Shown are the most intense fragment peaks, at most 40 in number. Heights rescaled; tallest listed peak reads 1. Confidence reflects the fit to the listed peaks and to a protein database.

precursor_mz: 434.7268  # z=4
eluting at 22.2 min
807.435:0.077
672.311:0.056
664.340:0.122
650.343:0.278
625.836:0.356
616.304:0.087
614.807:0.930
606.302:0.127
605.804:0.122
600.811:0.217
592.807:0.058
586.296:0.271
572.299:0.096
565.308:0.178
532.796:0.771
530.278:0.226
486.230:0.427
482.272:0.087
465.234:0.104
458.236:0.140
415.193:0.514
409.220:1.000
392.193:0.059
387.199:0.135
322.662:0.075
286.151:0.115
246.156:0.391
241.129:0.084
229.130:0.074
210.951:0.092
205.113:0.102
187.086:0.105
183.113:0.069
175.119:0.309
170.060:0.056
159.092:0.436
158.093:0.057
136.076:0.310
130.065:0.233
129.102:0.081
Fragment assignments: 409.22 y3 | 614.81 b10++ | 532.80 y9++ | 415.19 b3 | 159.09 imm W | 486.23 b4 | 246.16 y2 | 625.84 y10++ | 136.08 imm Y | 175.12 y1 | 586.30 b9++ | 565.31 y5 | 458.24 a4 | 387.20 a3 | 606.30 b10-H2O++ isotope | 664.34 b11++ | 605.80 b10-H2O++ | 286.15 b2 | 465.23 b7++ | 205.11 y3++ | 482.27 y8++ | 807.44 y7 | 229.13 y2-NH3 | 392.19 y3-NH3 | 158.09 y1-NH3 | 672.31 b5
Top candidate: REEAWTRLEGVYAR - 0.99
PTMs: none | Molecular formula: C76H118N24O23 | Calculated monoisotopic mass: 1734.8802 Da | Matched intensity: 81% | Bonds covered: 11 of 13 | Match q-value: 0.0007 | Protein: 30S ribosomal protein S1 (CCNA_03702, A0A0H3CCW5) | Residues: 101-114 | Species: Caulobacter vibrioides

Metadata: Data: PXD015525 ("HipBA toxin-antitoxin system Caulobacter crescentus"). In terms of species, the sample is from Caulobacter vibrioides NA1000. enzyme=trypsin. Note that the data were acquired on Q Exactive with HCD fragmentation.